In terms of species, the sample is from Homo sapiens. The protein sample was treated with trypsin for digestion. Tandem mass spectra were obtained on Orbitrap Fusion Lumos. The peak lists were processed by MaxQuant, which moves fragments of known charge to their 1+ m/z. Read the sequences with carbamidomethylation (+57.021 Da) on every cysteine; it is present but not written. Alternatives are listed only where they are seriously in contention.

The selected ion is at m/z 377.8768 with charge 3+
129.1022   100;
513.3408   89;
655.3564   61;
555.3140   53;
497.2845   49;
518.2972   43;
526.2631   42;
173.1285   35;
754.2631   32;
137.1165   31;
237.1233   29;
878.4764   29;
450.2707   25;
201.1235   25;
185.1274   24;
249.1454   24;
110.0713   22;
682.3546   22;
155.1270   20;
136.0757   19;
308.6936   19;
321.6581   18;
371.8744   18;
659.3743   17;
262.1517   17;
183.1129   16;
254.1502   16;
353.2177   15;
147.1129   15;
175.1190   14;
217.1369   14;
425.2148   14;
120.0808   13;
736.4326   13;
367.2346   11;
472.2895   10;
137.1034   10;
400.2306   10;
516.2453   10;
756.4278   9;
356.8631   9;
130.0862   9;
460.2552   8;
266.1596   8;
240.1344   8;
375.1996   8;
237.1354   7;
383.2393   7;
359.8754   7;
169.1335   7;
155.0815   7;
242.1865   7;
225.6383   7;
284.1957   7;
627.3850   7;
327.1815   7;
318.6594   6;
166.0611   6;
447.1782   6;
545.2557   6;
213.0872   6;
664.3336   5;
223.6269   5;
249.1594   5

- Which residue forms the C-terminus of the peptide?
  Arginine [R].

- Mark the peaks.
  185.1274 is y1, 353.2177 is y3, 450.2707 is y4, 225.6383 is y4++, 308.6936 is y5++, 878.4764 is y7, 254.1502 is b2, 516.2453 is b4, 682.3546 is b5, 237.1233 is b2-NH3, 371.8744 is parent-H2O+++, 120.0808 is imm(F)

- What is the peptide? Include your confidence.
  SR(+10.01)FDR(+10.01)PPAR(+10.01)
Posterior probability: 0.99
Other possibilities: none

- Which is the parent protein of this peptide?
  Serine/arginine-rich splicing factor 7 (SRSF7, Q16629), residues 89 to 97.

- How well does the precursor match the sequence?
  The error is -0.1 ppm, given a calculated m/z of 377.8769.

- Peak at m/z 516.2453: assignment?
  m/z 516.2453 is assigned as b4, that is, the first 4 residues (SRFD), charge 1+.

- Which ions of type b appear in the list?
  b2, b4 and b5.